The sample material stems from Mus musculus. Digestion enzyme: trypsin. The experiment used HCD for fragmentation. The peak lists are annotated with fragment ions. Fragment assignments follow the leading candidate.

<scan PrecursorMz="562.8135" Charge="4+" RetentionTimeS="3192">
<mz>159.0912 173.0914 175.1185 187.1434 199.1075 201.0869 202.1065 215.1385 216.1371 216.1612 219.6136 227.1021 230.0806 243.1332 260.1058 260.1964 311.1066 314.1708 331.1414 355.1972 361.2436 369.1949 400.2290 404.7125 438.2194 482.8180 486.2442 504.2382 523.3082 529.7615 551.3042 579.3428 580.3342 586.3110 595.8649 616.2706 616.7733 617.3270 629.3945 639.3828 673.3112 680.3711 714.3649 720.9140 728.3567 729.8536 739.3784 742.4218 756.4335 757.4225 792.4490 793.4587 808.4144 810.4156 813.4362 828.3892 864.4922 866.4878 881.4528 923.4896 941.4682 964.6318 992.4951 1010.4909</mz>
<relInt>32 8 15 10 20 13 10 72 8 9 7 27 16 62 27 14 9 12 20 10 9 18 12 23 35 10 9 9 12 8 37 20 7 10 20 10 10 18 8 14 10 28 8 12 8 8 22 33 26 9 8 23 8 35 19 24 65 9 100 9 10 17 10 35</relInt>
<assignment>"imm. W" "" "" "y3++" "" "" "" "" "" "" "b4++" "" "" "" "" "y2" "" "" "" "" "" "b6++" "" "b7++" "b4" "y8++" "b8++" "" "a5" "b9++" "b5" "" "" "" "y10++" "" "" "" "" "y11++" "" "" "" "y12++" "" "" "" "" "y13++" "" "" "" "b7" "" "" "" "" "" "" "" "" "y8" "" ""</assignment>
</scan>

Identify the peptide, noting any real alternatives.
SRGHLWAYSPEPLRQPLLK
How sure: secure, 99%
Also possible: none
Probable second peptide in the scan: IEAAC[Carbamidomethyl]FATIK, charge 2, m/z 562.29; its peaks: b2 243.1332, b3 314.1708, y3 361.2436, y6 739.3784, y7 810.4156, y8 881.4528, y9 1010.4909